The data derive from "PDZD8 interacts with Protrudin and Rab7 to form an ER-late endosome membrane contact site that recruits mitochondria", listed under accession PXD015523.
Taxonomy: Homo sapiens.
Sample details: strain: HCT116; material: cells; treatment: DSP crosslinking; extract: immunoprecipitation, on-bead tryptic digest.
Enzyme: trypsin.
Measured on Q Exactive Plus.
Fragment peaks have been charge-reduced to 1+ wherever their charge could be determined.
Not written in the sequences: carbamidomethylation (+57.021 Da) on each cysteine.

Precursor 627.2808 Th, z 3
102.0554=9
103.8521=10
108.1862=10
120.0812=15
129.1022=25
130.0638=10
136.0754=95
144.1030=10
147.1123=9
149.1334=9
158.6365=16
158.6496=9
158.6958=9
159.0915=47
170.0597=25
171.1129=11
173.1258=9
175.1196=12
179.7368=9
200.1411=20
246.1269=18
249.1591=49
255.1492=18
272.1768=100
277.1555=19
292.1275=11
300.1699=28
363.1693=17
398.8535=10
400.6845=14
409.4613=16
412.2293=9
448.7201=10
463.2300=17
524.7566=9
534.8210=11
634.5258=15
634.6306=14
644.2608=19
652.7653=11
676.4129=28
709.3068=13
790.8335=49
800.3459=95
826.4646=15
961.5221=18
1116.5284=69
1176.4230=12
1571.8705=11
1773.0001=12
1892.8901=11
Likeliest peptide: WLYIQDTCPMCHQK, probability 90%
Formula: C82H122N22O23S3; Explained intensity: 54%; Cleavages seen: 6 of 13; Organism: Homo sapiens; Order not fixed by the main ion series: W1-L2, Q5-C8, P9-C11, H12-Q13
Peaks accounted for: y_1+ 147.1123; y_3+ 412.2293; y_6+ 800.3459; y_6++ 400.6845; y_10++ 652.7653; y_11++ 709.3068; y_12++ 790.8335; b_2+ 300.1699; b_3+ 463.2300; y_1-H2O+ 129.1022; y_10-NH3++ 644.2608; a_2+ 272.1768; internal LY-CO 249.1591; internal LY 277.1555; immonium Y 136.0754; immonium W 159.0915